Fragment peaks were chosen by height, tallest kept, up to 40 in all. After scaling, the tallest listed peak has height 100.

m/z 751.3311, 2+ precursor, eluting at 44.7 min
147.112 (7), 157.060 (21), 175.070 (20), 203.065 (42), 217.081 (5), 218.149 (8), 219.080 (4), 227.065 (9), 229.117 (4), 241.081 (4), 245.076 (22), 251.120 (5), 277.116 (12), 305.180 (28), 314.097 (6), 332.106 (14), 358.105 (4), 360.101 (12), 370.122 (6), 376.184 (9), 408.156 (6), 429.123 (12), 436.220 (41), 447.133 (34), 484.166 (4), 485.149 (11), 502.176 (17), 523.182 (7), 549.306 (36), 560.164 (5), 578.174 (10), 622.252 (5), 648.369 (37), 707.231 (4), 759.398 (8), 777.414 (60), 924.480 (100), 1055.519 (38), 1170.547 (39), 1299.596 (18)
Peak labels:
m/z 147.112: y1
m/z 175.070: a2
m/z 203.065: b2
m/z 217.081: int(DE-28)
m/z 218.149: y2
m/z 219.080: int(MS)
m/z 227.065: int(DE-18)
m/z 229.117: int(EV)
m/z 245.076: int(DE)
m/z 277.116: int(FE)
m/z 305.180: y3
m/z 314.097: b3-18
m/z 332.106: b3
m/z 360.101: int(DED)
m/z 376.184: int(FEV)
m/z 408.156: int(MFE)
m/z 429.123: b4-18
m/z 436.220: y4
m/z 447.133: b4
m/z 523.182: int(EDMF)
m/z 549.306: y5
m/z 560.164: b5-18
m/z 578.174: b5
m/z 648.369: y6
m/z 707.231: b6-18
m/z 759.398: y7-18
m/z 777.414: y7
m/z 924.480: y8
m/z 1055.519: y9
m/z 1170.547: y10
m/z 1299.596: y11
Top candidate: SDEDMFEVIMSAK (near certain)
Modified residues: none; Theoretical neutral mass: 1500.6476 Da; Error: +0.0 ppm; Matched intensity: 90%; Cleavages seen: 11 of 12; Precursor neutral mass: 1500.648 Da; Order taken from the database: S1-D2

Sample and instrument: Organism: Arabidopsis thaliana. The proteins underwent trypsin digestion.